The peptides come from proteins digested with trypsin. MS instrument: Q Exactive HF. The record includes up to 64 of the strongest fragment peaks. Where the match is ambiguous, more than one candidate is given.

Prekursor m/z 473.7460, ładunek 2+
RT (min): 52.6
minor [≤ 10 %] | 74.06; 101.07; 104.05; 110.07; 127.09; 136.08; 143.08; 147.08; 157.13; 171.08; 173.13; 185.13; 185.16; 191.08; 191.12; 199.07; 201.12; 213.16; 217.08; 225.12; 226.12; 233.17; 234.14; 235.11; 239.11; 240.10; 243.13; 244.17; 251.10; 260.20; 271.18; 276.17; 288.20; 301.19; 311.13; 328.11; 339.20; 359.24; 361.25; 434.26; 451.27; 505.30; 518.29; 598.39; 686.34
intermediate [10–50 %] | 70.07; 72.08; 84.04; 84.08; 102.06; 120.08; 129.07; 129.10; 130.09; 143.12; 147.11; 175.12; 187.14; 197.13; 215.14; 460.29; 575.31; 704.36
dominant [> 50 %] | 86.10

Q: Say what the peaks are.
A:
ion	m/z
y1	175.12
y2	288.20
y3	359.24
y4	460.29
y5	575.31
y6	704.36
b2	243.13
y2-17	271.18
y6-18	686.34
b2-18	225.12
a1	102.06
a2	215.14
immonium T	74.06
immonium E-18	84.04
immonium L/I	86.10

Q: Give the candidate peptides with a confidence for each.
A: EIEDTALR
Assignment confidence: very strong, 99%